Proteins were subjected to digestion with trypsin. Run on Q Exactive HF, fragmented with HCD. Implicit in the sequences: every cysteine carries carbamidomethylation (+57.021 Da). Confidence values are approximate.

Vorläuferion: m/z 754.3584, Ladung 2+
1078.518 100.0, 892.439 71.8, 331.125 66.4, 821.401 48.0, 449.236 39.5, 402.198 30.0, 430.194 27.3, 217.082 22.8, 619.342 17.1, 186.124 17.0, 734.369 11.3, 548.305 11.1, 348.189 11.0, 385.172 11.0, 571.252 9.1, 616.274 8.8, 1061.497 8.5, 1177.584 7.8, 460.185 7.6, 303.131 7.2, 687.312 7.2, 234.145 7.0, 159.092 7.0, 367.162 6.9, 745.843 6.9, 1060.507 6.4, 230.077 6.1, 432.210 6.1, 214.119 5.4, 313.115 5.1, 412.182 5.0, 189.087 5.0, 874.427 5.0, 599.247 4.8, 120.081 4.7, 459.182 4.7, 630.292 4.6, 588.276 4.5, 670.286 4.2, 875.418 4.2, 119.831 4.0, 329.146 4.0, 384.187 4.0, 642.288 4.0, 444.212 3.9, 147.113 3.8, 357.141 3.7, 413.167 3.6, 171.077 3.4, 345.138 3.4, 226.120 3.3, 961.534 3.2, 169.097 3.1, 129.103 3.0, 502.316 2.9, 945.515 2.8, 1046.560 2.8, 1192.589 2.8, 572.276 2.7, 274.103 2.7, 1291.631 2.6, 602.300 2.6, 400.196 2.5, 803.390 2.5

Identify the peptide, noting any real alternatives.
TDNVWASDAVTNSK
Probability correct: 90%

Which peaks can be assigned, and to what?
ion	m/z
y1-H2O	129.10
y1	147.11
imm. W	159.09
int. NV-CO	186.12
a2	189.09
int. NV	214.12
b2	217.08
int. DN	230.08
y2	234.15
int. ASD	274.10
a3	303.13
b3-H2O	313.12
int. DNV	329.15
b3	331.13
int. ASDA	345.14
y3	348.19
int. NVW	400.20
y8-H2O 2+	402.20
b4-H2O	412.18
b4-NH3	413.17
b4	430.19
y4-NH3	432.21
y4	449.24
int. WASD	460.19
y5	548.31
a5	588.28
b5-NH3	599.25
b5	616.27
y6	619.34
b6-NH3	670.29
b6	687.31
y7	734.37
parent-NH3 2+	745.84
y8-H2O	803.39
y8	821.40
y9-H2O	874.43
y9-NH3	875.42
y9	892.44
y10-H2O	1060.51
y10-NH3	1061.50
y10	1078.52
y11	1177.58
y12	1291.63

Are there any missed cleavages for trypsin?
No, none.

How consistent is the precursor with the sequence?
The calculated m/z comes out at 754.3548, for an error of +4.8 ppm.